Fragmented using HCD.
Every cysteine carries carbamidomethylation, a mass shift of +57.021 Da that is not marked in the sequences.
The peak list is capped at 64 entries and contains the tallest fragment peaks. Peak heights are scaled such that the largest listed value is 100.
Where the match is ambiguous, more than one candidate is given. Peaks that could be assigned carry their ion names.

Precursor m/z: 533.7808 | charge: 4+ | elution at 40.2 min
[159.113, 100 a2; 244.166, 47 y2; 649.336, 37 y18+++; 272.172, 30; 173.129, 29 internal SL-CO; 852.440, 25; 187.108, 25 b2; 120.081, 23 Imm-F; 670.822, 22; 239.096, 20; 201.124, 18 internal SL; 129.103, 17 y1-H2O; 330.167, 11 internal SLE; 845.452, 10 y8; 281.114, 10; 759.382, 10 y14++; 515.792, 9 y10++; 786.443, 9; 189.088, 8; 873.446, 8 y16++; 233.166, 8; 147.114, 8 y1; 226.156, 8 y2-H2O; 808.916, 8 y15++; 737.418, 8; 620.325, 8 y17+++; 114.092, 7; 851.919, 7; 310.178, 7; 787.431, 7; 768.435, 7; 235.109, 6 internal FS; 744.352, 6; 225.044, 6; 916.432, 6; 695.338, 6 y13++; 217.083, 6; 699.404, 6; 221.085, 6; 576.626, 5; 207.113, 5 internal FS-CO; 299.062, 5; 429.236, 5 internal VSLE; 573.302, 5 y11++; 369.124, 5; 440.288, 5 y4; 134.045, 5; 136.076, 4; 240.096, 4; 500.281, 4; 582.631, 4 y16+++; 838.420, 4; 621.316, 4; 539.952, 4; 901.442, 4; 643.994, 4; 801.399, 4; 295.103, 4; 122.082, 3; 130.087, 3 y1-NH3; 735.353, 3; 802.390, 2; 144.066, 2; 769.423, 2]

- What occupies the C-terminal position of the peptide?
  K, that is, lysine.

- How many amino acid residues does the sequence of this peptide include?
  Length: 20 residues.

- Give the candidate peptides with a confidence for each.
  SVSLEVKEDDGKGNFSPVPK
How sure: 99%
Lower-ranked matches: none